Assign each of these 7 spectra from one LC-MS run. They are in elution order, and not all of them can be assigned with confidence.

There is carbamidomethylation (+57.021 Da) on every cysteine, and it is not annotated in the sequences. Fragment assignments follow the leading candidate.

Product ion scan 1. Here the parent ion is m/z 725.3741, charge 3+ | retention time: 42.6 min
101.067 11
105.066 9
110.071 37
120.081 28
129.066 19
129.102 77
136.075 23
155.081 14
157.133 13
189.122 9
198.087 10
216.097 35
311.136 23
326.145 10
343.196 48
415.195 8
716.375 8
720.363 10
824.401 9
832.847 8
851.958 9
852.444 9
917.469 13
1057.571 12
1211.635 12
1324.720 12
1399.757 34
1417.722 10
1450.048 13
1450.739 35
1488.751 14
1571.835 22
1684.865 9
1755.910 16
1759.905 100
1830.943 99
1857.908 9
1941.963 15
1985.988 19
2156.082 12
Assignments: 189.122: y2 +LG | 343.196: y4 +PG | 1399.757: y13 | 1571.835: y15 +TA | 851.958: y16^2 +M | 1759.905: y17 +G | 1830.943: y18 +A | 129.066: b2 +GA | 216.097: b3 +S | 415.195: b5 +QA | 1985.988: b20 | 1941.963: y19-NH3 | 198.087: b3-H2O | 326.145: b4-H2O | 1684.865: b17-H2O | 155.081: int(PG) | 120.081: imm(F)
Putative peptide: GASQAGMTAPGTKRQIFEPGLG, high

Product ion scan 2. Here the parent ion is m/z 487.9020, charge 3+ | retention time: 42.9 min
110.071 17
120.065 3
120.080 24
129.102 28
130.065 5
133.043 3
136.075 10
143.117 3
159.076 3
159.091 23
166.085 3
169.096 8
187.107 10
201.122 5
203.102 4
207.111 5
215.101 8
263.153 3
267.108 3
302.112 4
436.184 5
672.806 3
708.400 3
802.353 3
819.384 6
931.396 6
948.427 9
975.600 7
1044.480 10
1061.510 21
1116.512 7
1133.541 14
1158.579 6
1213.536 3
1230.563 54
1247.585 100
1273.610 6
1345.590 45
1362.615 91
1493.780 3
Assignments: 819.384: y6 | 948.427: y7 +E | 1061.510: y8 +I | 1247.585: y9 +W | 1362.615: y10 +D | 215.101: b2 +VD | 802.353: y6-NH3 | 931.396: y7-NH3 | 1044.480: y8-NH3 | 1230.563: y9-NH3 | 1345.590: y10-NH3 | 672.806: y10-H2O^2 | 187.107: a2 | 302.112: int(DW) | 159.091: imm(W)
Putative peptide: VDWIEREMRNN, high

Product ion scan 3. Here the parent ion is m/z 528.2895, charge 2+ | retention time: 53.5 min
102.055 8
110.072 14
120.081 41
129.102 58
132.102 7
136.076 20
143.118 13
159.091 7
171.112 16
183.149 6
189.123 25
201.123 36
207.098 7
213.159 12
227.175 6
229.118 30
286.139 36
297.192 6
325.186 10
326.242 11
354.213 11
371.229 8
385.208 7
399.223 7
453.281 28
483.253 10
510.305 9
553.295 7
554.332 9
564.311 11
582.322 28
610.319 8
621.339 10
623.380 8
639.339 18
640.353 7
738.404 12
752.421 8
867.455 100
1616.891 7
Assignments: nothing assigned
Putative peptide: none found

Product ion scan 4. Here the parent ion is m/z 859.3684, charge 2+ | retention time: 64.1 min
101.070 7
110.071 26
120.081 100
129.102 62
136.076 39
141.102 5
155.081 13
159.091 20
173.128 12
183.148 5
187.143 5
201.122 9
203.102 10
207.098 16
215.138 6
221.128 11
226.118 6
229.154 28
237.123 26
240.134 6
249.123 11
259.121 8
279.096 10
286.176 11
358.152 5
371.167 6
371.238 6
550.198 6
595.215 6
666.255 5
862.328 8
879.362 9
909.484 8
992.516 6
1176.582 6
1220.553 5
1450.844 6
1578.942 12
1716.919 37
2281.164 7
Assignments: 237.123: y2 +FA | 279.096: b2 +YD | 595.215: b5 +MNA | 666.255: b6 +A | 879.362: b8 +NV | 862.328: b8-NH3 | 358.152: int(GWN) | 371.167: int(NAAN) | 120.081: imm(F) | 136.076: imm(Y) | 159.091: imm(W)
Putative peptide: YDMNAANVGWNGSTFA, high

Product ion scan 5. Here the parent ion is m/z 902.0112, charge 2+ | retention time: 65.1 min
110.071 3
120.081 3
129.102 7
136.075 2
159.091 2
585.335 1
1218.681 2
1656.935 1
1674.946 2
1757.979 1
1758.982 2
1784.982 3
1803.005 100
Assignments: 1218.681: y11 | 585.335: b5 | 1656.935: b15 | 1803.005: precursor | 136.075: imm(Y)
Putative peptide: (ac)-TATLRPYLSAVRATLQ, low

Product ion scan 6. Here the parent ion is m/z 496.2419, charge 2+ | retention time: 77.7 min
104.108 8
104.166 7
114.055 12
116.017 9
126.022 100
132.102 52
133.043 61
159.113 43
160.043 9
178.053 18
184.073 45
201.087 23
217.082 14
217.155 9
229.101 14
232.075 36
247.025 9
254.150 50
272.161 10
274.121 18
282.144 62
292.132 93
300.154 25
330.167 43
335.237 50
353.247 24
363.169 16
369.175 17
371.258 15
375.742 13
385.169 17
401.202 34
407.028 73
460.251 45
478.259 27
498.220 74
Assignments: 132.102: y1 +I | 292.132: y2 +C | 363.169: y3 +A | 114.055: b1 +(ac)-A | 201.087: b2 +S | 300.154: b3 +V | 274.121: y2-H2O | 282.144: b3-H2O | 369.175: b4-H2O | 498.220: b5-H2O | 272.161: a3 | 330.167: int(SEL) | 401.202: int(SELA) | 133.043: imm(C(cam))
Putative peptide: (ac)-ASVSELACI, high

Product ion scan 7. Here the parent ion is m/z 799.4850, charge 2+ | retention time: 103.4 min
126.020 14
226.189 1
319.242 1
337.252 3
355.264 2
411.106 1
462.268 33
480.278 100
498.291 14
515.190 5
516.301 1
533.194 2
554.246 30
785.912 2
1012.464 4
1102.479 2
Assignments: nothing assigned
Putative peptide: not identified

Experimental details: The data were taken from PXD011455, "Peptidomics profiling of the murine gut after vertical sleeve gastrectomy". Species sampled: Mus musculus. Tissue homogenised in 6M guanidine HCl, proteins precipitated with 80% acetonitrile, HLB micro-elution SPE, reduction and alkylation; nano and normal flow LC-MS/MS on Ultimate 3000 with Q Exactive Plus, data-dependent acquisition, intact peptide search. Experimental condition: extract: 80% acetonitrile supernatant, HLB solid phase extraction, reduced and alkylated peptides. No enzymatic digestion preceded the measurement of these peptides.